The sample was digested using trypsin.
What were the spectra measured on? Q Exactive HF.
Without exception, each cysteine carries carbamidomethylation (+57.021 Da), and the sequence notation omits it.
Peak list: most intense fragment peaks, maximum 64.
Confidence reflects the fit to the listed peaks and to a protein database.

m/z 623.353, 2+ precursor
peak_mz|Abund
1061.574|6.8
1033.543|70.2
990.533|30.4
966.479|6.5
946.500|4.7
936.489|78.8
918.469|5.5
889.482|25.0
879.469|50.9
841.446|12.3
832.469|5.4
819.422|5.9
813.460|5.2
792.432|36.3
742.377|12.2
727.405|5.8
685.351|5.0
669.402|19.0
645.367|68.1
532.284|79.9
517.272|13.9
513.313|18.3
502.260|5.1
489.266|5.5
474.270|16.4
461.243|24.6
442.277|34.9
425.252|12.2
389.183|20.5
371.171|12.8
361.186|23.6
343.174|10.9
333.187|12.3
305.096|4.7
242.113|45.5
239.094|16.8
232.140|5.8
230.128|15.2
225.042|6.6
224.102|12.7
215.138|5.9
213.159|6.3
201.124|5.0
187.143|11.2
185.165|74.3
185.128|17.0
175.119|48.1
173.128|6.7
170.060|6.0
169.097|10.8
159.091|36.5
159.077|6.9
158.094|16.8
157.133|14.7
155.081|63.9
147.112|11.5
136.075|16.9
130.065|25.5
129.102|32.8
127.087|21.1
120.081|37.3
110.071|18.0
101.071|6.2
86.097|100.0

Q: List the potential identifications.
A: VIPGSFLAQTGR
Confidence: 99%
Runners-up: -

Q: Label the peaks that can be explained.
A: 86.097 is immonium L/I, 101.071 is immonium Q, 120.081 is immonium F, 127.087 is int. PG-CO, 155.081 is int. PG, 157.133 is int. LA-CO, 158.094 is y1-NH3+, 159.077 is int. TG, 175.119 is y1+, 185.128 is int. LA, 185.165 is a2+, 213.159 is b2+, 224.102 is int. PGS-H2O, 232.140 is y2+, 242.113 is int. PGS, 333.187 is y3+, 389.183 is int. PGSF, 461.243 is y4+, 517.272 is y10++, 532.284 is y5+, 645.367 is y6+, 792.432 is y7+, 879.469 is y8+, 918.469 is y9-H2O+, 936.489 is y9+, 1033.543 is y10+

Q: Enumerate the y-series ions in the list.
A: y1, y2, y3, y4, y5, y6, y7, y8, y9 and y10.

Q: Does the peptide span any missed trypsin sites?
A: None were missed.

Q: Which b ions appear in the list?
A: b2.